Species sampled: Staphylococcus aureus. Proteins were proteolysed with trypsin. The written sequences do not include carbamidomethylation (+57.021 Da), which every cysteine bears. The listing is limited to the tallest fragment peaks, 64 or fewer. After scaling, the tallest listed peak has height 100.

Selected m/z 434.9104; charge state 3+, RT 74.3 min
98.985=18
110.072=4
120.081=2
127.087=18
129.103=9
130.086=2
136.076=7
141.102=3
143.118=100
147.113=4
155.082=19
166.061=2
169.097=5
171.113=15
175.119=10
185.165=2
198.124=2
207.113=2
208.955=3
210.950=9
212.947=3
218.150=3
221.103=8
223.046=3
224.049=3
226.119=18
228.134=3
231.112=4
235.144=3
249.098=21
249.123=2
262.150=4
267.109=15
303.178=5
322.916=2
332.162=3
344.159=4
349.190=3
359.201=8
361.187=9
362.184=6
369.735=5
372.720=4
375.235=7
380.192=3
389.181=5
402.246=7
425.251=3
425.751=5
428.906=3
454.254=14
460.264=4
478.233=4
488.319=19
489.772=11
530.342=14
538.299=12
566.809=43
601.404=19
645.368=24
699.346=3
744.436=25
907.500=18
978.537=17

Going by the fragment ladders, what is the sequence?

The precursor at m/z 434.9104 with charge 3+ has a neutral mass of 1301.709 Da.

y ladder (C-terminus first), start = water + proton (19.018):
y1 175.119: +156.101 = R
y2 303.178: +128.059 = Q
y3 402.246: +99.068 = V
y4 530.342: +128.096 = K
y5 645.368: +115.026 = D
y6 744.436: +99.068 = V
y7 907.500: +163.064 = Y
y8 978.537: +71.037 = A
MH+ exceeds the last y ion by 324.18, corresponding to a stretch of undetermined residues

In the b series, reading runs from the N-terminus and begins at a proton (1.007):
b2 171.113: +170.106 = tentatively A + V, or G + L/I, order unknown
b3 228.134: +57.021 = G

Between the cleavages of b 228.134 and y 978.537, by the precursor mass: 97.05 = P

From these steps alone: <170.106>GPAYVDKVQR.

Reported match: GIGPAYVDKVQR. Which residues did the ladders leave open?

170.106 Da is GI, whose residues add up to 170.106.
Calculated mass 1301.709 Da; observed 1301.709 Da.

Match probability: 0.99
Ions assigned:
a2 143.118
y10(2+) 566.809
y6 744.436
y5 645.368
int. GP 155.082
int. GPA 226.119
y7 907.500
int. GP-CO 127.087
y8 978.537
b2 171.113
y7(2+) 454.254
y4 530.342
y9(2+) 538.299
y8(2+) 489.772
y1 175.119
y9(3+) 359.201
y3 402.246
imm Y 136.076
int. PA 169.097
int. GPAY 389.181
y2 303.178
y6(2+) 372.720
precursor-H2O(3+) 428.906
int. PA-CO 141.102
b3 228.134
int. PAY 332.162